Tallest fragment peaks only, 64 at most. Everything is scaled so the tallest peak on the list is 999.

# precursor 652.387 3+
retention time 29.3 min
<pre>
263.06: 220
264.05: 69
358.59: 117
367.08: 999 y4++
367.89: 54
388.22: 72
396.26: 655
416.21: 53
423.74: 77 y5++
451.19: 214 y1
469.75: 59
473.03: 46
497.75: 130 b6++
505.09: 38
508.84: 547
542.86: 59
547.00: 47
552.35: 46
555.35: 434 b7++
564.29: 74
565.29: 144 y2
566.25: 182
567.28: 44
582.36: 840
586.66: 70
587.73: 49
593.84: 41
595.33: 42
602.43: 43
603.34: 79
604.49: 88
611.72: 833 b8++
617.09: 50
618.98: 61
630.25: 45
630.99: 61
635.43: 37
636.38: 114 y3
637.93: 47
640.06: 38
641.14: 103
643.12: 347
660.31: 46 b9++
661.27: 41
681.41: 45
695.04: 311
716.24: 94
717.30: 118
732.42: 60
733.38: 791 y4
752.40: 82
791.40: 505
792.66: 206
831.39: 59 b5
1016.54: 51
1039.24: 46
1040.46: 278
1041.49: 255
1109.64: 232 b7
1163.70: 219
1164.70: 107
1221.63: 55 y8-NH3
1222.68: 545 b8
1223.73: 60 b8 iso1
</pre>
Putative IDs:
1. [+304.2054]-SLVINYDLPANK[+304.2054] - 99%
Matched intensity: 41%
Backbone bonds with an ion: 7 of 11
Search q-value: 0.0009
From protein: ATP-dependent RNA helicase eIF4A (TIF1, P10081)
Termini: one end was not made by the enzyme
Stretches of unproven order: S1-N5

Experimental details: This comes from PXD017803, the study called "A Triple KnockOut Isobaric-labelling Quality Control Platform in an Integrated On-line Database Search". Species sampled: Saccharomyces cerevisiae. The study presents a quality control platform for isobaric-tag (TMTpro) quantification built on a Triple Knock-Out yeast digest standard, in which knockout channels reveal ratio compression from ion interference. Labelled standard digests are acquired with different acquisition methods to compare interference and instrument performance. Yeast digests labelled with TMTpro following the SL-TMT protocol; analysed on Orbitrap Fusion/Fusion Lumos by real-time search SPS-MS3 or high-resolution MS2. The proteins were cleaved with trypsin. MS2 fragmentation method: CID. Fragment m/z values are accurate only to about 0.5.